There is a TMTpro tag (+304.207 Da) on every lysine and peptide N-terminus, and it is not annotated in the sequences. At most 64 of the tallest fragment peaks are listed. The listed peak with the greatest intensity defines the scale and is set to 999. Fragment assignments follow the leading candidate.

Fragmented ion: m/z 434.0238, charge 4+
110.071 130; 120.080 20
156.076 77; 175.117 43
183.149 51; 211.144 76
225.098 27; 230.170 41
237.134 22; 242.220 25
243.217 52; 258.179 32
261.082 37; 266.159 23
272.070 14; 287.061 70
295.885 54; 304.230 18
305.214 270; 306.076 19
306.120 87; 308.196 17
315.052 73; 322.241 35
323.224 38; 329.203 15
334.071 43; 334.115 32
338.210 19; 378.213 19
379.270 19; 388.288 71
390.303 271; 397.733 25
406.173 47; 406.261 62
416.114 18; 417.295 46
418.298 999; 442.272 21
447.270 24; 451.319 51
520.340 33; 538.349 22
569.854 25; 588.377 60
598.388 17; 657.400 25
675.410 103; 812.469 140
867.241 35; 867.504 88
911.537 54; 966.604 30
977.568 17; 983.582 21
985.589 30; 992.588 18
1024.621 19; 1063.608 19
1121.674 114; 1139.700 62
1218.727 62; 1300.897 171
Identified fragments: 418.298 (b1); 390.303 (a1); 305.214 (whole tag); 812.469 (y4); 110.071 (imm H); 1121.674 (y7); 675.410 (y3); 156.076 (y1); 211.144 (internal PL); 1218.727 (y8); 588.377 (y2); 911.537 (y5); 183.149 (internal PL-28); 520.340 (internal SK); 966.604 (internal PLVHSK); 225.098 (internal HS); 397.733 (y4-18^2); 657.400 (y3-18); 447.270 (y5-18^2); 237.134 (internal VH); 338.210 (y3^2); 1024.621 (y6); 308.196 (internal PPL); 329.203 (y3-18^2)
Ranked matches:
- IPPPLVHSKH [near certain]
Error: +0.9 ppm | Intensity explained: 62% | Cleavages seen: 9 of 9 | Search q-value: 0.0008 | From protein: Creatine kinase U-type, mitochondrial (Ckmt1, P30275) | Organism: Mus musculus | Observed mass: 1732.066 Da | Residues the ladder does not order: none

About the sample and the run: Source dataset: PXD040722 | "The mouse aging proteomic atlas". The sample derives from Mus musculus. The sample: strain: C57BL/6J; genotype: wild type; mixed in run: ages 6, 15, 24 and 30 months. Protein cleavage by trypsin. Measurements were performed with Orbitrap Fusion Lumos as the instrument.